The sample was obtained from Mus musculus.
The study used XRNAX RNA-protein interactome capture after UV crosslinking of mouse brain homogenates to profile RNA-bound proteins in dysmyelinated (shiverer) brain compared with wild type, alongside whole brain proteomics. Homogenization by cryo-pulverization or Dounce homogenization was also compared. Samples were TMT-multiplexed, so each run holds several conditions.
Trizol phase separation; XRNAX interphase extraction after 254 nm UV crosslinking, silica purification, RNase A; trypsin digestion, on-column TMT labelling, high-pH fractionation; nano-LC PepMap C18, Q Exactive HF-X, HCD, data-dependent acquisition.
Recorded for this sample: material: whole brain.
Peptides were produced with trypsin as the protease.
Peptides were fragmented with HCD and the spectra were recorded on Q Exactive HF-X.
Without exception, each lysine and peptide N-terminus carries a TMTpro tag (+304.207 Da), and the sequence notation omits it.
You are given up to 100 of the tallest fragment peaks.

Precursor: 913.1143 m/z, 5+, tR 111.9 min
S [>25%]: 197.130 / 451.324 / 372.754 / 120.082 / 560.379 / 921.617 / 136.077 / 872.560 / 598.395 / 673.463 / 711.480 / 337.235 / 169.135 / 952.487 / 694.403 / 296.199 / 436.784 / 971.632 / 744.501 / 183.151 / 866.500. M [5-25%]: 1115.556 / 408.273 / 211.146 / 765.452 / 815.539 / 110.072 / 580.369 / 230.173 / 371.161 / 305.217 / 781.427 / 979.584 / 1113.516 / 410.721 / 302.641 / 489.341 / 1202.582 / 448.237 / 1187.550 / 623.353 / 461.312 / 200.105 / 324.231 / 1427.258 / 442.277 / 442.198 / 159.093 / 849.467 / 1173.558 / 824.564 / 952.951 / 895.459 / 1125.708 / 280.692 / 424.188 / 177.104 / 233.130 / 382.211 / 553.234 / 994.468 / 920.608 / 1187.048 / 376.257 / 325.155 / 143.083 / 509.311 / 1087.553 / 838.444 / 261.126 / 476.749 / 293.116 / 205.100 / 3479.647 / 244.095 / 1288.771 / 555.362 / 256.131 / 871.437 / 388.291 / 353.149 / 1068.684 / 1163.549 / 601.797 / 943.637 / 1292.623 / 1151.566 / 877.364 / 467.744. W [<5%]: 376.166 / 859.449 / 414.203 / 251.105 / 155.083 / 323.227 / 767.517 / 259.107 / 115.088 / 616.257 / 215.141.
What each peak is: 197.130 is int VP; 451.324 is y1; 120.082 is F immonium; 560.379 is b3; 921.617 is y5; 136.077 is Y immonium; 872.560 is b7; 598.395 is y2; 673.463 is b4; 711.480 is y3; 169.135 is int VP-CO; 296.199 is int VPV; 971.632 is b8; 744.501 is b5; 183.151 is int PI-CO; 211.146 is int PI; 815.539 is b6; 110.072 is H immonium; 371.161 is int PGTD; 305.217 is tag ion; 489.341 is b2; 461.312 is y5^2; 200.105 is int AAG; 324.231 is int PII; 824.564 is y4; 1125.708 is y7; 177.104 is int GF-CO; 376.257 is b1; 143.083 is int AA; 205.100 is int GF; 1288.771 is y8; 256.131 is int PGT; 1068.684 is b9; 943.637 is a8; 155.083 is int PG; 115.088 is int AA-CO
Leading candidate: AIAIAAGVPVVPGTDSPISSLHEAHEFSNTYGFPIIFK (fairly confident)
Formula: C200[13C]14H328N46[15N]4O59 | Precursor error: +17.5 ppm | Matched intensity: 58% | Cleavages seen: 16 of 37 | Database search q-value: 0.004 | Source protein: Pyruvate carboxylase (Pcx, Q3T9S7) | Order taken from the database: V10-T30, G32-F33